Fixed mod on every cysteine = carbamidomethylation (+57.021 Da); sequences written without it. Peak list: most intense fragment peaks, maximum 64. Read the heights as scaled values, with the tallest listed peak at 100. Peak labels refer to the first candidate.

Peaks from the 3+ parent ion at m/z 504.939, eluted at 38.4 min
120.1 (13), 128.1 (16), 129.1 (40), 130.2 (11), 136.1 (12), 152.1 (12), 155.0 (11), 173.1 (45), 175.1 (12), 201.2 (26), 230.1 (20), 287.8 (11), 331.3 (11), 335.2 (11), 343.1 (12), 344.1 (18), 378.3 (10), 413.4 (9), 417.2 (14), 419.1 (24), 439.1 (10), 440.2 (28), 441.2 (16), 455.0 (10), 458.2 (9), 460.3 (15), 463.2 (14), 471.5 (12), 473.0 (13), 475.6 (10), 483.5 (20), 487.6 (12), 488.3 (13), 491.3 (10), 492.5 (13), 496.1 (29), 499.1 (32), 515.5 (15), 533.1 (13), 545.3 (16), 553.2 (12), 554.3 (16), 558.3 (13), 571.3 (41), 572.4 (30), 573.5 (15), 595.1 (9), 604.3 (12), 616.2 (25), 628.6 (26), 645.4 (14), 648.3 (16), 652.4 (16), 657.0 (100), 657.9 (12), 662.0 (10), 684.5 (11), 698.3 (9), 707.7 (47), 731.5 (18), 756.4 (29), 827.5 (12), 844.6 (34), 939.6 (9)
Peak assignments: y1 +R 175.1; y3 +LE 417.2; y4 +A 488.3; y5 +G 545.3; y6 +A 616.2; y7 +D 731.5; y8 +L 844.6; y10^2 +GK 515.5; y12^2 +PE 628.6; y13^2 +G 657.0; y14^2 +T 707.7; b2 +VT 201.2; b7^2 335.2; a2 173.1; precursor-H2O^3 499.1
Candidate peptides:
#1 VTGPEGKLDAGALER (99%)
Elemental formula: C64H109N19O23 | Theoretical neutral mass: 1511.7944 Da | Matched intensity: 37% | Cleavages seen: 11 of 14 | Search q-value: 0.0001 | Neutral mass: 1511.795 Da | Order not fixed by the main ion series: P4-E5, G6-K7, L13-E14

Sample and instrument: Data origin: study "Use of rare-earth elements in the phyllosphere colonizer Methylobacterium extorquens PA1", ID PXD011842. This sample is of Methylorubrum extorquens PA1 origin. Experimental condition: strain: PA1; material: bacterial cells; setting: in planta (Arabidopsis thaliana phyllosphere). Enzyme: trypsin. Acquisition: HCD on Orbitrap Fusion. Low-resolution MS/MS; allow 0.5 m/z on fragment masses.